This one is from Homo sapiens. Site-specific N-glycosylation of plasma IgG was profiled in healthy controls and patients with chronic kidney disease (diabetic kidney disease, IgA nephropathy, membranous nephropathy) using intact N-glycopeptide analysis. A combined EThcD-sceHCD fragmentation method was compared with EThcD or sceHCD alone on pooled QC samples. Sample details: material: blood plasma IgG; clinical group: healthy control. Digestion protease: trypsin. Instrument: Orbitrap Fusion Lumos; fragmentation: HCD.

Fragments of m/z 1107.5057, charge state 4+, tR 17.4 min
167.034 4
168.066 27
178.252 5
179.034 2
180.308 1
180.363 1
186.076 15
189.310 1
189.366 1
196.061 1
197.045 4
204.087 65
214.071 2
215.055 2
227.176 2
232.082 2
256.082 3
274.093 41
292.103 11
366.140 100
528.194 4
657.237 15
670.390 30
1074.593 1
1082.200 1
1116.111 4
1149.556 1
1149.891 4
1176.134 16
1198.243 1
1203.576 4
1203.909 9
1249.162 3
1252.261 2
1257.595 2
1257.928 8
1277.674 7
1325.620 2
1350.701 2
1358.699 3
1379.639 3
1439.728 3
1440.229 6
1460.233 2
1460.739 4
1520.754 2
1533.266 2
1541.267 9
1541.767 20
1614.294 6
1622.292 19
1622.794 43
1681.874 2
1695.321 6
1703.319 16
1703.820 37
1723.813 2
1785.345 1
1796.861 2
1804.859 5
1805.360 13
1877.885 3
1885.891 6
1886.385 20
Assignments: no assignments
Proposed sequence: unassigned
Observed mass: 4425.994 Da